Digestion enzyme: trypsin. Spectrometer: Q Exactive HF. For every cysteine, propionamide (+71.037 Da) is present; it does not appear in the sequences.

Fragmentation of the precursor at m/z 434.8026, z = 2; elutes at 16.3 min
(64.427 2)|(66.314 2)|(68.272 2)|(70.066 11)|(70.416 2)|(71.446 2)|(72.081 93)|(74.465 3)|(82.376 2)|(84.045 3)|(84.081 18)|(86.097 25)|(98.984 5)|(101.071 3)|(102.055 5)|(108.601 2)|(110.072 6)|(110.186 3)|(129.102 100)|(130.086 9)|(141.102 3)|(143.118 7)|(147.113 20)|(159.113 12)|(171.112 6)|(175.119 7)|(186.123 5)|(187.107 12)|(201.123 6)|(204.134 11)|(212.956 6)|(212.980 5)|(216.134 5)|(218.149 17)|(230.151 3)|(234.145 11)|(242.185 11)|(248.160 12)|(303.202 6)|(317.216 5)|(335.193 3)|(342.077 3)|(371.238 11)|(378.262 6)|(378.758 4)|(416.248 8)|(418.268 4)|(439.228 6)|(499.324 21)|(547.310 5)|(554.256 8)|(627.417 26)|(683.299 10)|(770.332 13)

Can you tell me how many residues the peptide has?
Its length is 8 residues.

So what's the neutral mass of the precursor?
Subtract 1.00728 from the m/z and multiply the result by 2: 867.591 Da.

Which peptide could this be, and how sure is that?
LKKPVVGK
Confidence: firm
Next best: none in contention

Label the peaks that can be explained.
70.066 -> imm. P, 72.081 -> imm. V, 84.081 -> imm. K-NH3, 86.097 -> imm. L/I, 129.102 -> y1-H2O, 130.086 -> y1-NH3, 147.113 -> y1, 186.123 -> y2-H2O, 187.107 -> y2-NH3, 204.134 -> y2, 242.185 -> b2, 303.202 -> y3, 378.262 -> y7 2+, 499.324 -> y5, 627.417 -> y6
Further peaks fit a co-eluting peptide: VSEDTYR, charge 2, m/z 435.20; its peaks: 175.119 -> y1, 439.228 -> y3, 554.256 -> y4, 683.299 -> y5, 770.332 -> y6